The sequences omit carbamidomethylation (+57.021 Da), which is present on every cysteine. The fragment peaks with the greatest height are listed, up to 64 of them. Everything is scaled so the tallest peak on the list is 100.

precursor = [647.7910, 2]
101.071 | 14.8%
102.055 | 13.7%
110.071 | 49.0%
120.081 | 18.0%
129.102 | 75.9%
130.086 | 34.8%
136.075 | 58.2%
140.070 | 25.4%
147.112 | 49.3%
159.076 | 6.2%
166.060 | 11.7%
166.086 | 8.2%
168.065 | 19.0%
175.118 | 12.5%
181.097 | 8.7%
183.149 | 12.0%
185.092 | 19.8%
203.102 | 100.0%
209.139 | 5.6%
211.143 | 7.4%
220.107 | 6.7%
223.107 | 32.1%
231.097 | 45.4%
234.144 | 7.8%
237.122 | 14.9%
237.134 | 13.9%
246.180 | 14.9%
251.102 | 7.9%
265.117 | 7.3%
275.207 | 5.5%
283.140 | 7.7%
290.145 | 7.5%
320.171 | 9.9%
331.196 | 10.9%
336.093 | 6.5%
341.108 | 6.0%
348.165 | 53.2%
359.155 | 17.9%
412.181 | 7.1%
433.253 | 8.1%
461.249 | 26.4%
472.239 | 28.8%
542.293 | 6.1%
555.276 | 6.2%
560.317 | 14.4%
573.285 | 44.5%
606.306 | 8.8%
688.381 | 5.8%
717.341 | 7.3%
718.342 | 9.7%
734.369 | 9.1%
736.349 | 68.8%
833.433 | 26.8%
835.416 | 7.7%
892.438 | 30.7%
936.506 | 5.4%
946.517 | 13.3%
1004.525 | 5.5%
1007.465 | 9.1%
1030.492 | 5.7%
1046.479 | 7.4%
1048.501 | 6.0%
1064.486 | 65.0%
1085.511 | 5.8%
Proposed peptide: TEGDGVYTLN(-nh3)DK [0.75]
Peak identities: 102.055 is immonium E, 129.102 is y1-H2O, 130.086 is y1-NH3, 136.075 is immonium Y, 147.112 is y1, 203.102 is a2, 231.097 is b2, 237.122 is internal YT-CO, 265.117 is internal YT, 359.155 is y3, 472.239 is y4, 555.276 is y5-H2O, 573.285 is y5, 718.342 is y6-H2O, 736.349 is y6, 835.416 is y7, 892.438 is y8, 1007.465 is y9, 1046.479 is y10-H2O, 1064.486 is y10

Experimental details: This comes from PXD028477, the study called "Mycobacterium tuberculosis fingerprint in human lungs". Organisms in this study: Homo sapiens and Mycobacterium tuberculosis H37Rv. Recorded for this sample: material: exhaled breath condensate; extract: total protein, trypsin digest. Proteins were subjected to digestion with trypsin. These spectra were measured on Q Exactive HF-X.